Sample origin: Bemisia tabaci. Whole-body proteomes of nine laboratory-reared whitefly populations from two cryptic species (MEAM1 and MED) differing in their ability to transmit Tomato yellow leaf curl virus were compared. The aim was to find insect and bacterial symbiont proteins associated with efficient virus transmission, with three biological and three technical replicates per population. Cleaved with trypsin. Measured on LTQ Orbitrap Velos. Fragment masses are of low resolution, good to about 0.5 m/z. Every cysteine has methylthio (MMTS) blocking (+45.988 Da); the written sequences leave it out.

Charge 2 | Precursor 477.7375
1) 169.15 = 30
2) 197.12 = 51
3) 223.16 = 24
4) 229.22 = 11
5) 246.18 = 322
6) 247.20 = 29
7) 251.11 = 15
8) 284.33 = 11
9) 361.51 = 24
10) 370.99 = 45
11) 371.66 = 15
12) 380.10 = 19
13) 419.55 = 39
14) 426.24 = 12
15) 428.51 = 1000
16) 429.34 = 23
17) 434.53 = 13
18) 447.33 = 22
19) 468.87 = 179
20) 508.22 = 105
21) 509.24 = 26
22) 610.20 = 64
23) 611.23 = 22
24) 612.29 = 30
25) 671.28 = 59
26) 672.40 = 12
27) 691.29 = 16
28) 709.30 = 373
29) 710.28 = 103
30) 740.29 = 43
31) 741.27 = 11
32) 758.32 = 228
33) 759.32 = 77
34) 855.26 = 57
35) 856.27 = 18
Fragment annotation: y7 2+ = 428.51, b6 = 709.30, y2 = 246.18, y6 = 758.32, p-H2O 2+ = 468.87, y4 = 508.22, b6 13C = 710.28, y6 13C = 759.32, y5 = 671.28, y7 = 855.26, b2 = 197.12, y6-H2O = 740.29, a2 = 169.15, y4 13C = 509.24, b4 = 447.33, y7 13C = 856.27, b6-H2O = 691.29, y5 13C = 672.40
Match: VPSYFDAR (prob. 0.99)
Elemental formula: C44H63N11O13
Monoisotopic mass: 953.4607 Da
Error: -0.2 ppm
Explained intensity: 87%
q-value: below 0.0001
From protein: Peptidase C1A papain C-terminal domain-containing protein (BEMITA_LOCUS2733, A0A9P0A4Y3)
Taxon: Bemisia tabaci
Measured neutral mass: 953.460 Da